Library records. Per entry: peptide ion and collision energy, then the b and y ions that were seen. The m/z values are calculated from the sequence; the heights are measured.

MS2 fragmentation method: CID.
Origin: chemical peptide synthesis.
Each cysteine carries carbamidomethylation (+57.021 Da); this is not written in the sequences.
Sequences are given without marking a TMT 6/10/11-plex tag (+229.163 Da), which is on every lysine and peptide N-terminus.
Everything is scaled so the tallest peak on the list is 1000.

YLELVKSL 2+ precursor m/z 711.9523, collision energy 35
393.234 (450) <b1>
506.318 (290) <b2>
576.392 (520) <y3>
602.889 (1000) <b6^2>
635.360 (720) <b3>
646.405 (780) <b7^2>
675.460 (410) <y4>
748.444 (430) <b4>
788.544 (570) <y5>
847.513 (410) <b5>
917.587 (500) <y6>
1030.671 (600) <y7>

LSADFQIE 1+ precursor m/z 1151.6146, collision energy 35
343.254 (30) <b1>
430.286 (60) <b2>
501.323 (60) <b3>
616.350 (760) <b4>
763.419 (250) <b5>
891.477 (1000) <b6>
1004.561 (940) <b7>

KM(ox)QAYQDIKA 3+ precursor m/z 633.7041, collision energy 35
447.313 (10) <y2>
467.283 (10) <b4^2>
548.815 (10) <b5^2>
560.397 (40) <y3>
612.844 (1000) <b6^2>
670.358 (50) <b7^2>
675.424 (20) <y4>
803.482 (20) <y5>
966.546 (10) <y6>

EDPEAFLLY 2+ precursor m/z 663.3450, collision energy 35
295.165 (364) <y2>
408.249 (182) <y3>
555.318 (91) <y4>
771.372 (182) <b5>
918.441 (819) <b6>
1031.525 (1000) <b7>

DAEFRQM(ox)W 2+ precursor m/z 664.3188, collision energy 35
345.197 (333) <b1>
424.727 (333) <b5^2>
488.756 (167) <b6^2>
545.277 (1000) <b3>
562.274 (500) <b7^2>
783.361 (500) <y5>
983.440 (167) <y7>

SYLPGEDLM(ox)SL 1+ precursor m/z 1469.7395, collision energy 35
479.253 (10) <y4>
480.266 (130) <b2>
593.350 (430) <b3>
594.280 (20) <y5>
690.402 (20) <b4>
747.424 (40) <b5>
876.466 (260) <b6>
877.397 (720) <y8>
990.481 (160) <y9>
991.493 (1000) <b7>
1104.578 (340) <b8>
1153.545 (40) <y10>
1251.613 (250) <b9>
1338.645 (180) <b10>

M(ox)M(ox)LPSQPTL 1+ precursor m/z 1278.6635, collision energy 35
377.206 (10) <b1>
524.241 (50) <b2>
545.293 (70) <y5>
637.325 (330) <b3>
642.346 (60) <y6>
755.430 (20) <y7>
821.410 (250) <b5>
902.465 (40) <y8>
949.468 (1000) <b6>
1046.521 (10) <b7>
1147.569 (190) <b8>